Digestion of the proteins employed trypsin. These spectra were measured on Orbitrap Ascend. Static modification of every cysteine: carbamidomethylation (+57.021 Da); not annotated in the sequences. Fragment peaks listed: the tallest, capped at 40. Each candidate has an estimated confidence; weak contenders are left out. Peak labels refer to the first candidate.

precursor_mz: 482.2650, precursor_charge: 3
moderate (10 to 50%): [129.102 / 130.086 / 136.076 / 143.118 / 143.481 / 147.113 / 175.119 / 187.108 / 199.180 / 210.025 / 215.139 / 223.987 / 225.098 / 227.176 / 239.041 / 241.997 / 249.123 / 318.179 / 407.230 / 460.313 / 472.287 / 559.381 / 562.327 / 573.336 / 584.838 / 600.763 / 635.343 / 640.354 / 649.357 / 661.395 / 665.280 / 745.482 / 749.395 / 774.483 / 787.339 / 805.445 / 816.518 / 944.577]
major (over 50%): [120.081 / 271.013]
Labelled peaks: 147.113 y1 +K | 460.313 y4 +LTV | 559.381 y5 +V | 745.482 y7 +SV | 816.518 y8 +A | 944.577 y9 +Q | 584.838 y11^2+ +SH | 649.357 y12^2+ +E | 787.339 b7 | 129.102 y1-H2O | 130.086 y1-NH3 | 640.354 y12-H2O^2+ | 249.123 a2 | 120.081 Imm-F
Peptide call: FESHQASVVLTVK
How sure: 0.99
Precursor mass error: +0.7 ppm | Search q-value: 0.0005 | Residues the ladder does not order: S3-H4, L10-V12